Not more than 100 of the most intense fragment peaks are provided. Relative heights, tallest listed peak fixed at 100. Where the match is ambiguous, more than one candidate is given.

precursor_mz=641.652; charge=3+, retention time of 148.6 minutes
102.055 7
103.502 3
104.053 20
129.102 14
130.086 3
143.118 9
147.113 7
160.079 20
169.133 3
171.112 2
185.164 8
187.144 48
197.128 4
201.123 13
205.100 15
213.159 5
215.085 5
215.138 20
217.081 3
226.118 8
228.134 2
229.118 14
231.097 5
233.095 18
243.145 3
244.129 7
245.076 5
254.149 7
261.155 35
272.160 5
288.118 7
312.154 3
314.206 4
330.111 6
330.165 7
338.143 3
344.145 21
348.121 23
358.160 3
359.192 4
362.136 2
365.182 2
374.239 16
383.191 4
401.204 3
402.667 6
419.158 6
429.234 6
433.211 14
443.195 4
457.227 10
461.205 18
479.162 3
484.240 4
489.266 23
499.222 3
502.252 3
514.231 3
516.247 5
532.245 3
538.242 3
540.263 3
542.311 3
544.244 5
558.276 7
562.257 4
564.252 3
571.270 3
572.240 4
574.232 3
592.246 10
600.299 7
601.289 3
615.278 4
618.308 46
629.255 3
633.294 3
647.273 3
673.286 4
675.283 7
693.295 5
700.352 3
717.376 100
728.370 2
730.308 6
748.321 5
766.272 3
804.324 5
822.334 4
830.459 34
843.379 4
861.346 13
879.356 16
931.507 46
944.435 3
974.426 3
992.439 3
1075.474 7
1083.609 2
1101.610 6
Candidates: {"MTDIMTEGITIVEDINK": 0.99}
Molecular formula: C81H139N19O30S2; Theoretical neutral mass: 1921.9377 Da; Share of listed intensity explained: 84%; Cleavages seen: 15 of 16; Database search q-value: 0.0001; Residues the ladder does not order: M1-T2
Annotated peaks:
102.055: imm(E)
104.053: imm(M)
129.102: y1-H2O+
130.086: y1-NH3+
143.118: GI-CO internal
147.113: y1+
171.112: GI internal
185.164: IV-CO internal
187.144: IT-CO internal
197.128: IT-H2O internal
201.123: DI-CO internal
205.100: a2+
213.159: IV internal
215.085: b2-H2O+
215.138: IT internal
217.081: TD internal
228.134: IN internal
229.118: DI internal
231.097: TE internal
233.095: b2+
243.145: y2-H2O+
244.129: y2-NH3+
245.076: ED internal
254.149: GIT-H2O internal
261.155: y2+
272.160: GIT internal
288.118: TEG internal
312.154: TDI-H2O internal
314.206: TIV internal
330.111: b3-H2O+
330.165: TDI internal
344.145: VED internal
348.121: b3+
358.160: EDI internal
359.192: y6++
362.136: MTE internal
374.239: y3+
401.204: TEGI internal
419.158: MTEG internal
433.211: a4+
443.195: b4-H2O+
457.227: IVED internal
461.205: b4+
489.266: y4+
564.252: a5+
574.232: b5-H2O+
592.246: b5+
600.299: y5-H2O+
618.308: y5+
675.283: b6-H2O+
693.295: b6+
700.352: y6-NH3+
717.376: y6+
804.324: b7-H2O+
822.334: b7+
830.459: y7+
861.346: b8-H2O+
879.356: b8+
931.507: y8+
974.426: b9-H2O+
992.439: b9+
1075.474: b10-H2O+
1083.609: y10-H2O+
1101.610: y10+

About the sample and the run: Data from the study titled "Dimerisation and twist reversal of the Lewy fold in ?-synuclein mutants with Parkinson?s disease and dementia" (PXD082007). The material is from Homo sapiens. Recorded for this sample: material: brain; extract: sarkosyl-insoluble fraction; method: label-free LC-MS/MS, Q Exactive Plus. Protease used: trypsin. For these spectra the fragmentation method was HCD.